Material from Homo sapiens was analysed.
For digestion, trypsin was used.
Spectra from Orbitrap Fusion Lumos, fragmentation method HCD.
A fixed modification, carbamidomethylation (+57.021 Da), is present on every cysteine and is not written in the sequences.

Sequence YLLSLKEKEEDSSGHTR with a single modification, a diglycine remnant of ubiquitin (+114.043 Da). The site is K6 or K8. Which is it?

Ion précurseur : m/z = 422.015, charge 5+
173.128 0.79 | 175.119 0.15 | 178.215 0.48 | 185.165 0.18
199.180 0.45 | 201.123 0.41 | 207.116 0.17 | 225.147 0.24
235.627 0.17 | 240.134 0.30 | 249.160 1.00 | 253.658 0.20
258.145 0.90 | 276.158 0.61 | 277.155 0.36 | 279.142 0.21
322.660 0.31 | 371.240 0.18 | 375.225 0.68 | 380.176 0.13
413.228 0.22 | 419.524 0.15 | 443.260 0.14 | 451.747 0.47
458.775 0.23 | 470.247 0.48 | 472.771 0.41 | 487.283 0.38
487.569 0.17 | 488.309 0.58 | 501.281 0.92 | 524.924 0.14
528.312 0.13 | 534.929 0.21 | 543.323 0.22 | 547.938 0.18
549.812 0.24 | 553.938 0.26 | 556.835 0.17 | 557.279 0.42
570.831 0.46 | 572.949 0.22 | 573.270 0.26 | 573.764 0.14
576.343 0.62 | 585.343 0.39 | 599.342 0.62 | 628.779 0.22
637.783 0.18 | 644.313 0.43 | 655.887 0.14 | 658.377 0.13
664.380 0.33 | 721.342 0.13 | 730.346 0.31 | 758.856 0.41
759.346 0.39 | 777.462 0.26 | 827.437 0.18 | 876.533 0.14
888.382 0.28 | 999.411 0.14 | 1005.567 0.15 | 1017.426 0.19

It sits on K6: YLLSLK(+114.04)EKEEDSSGHTR. Agreement with y10++ at 573.270 and y11++ at 637.783 is found for K6 but not for K8.

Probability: 98%
Peak assignments:
249.16,a2
470.25,y4
644.31,y6
557.28,y5
758.86,y12++
759.35,y7
277.16,b2
322.66,y6++
888.38,y8
573.27,y10++
628.78,y11-H2O++
572.95,y14+++
413.23,y3
279.14,y5++
1017.43,y9
637.78,y11++
207.12,y3++
235.63,y4++
175.12,y1
999.41,y9-H2O
443.26,int SLK(+114.04)
380.18,y7++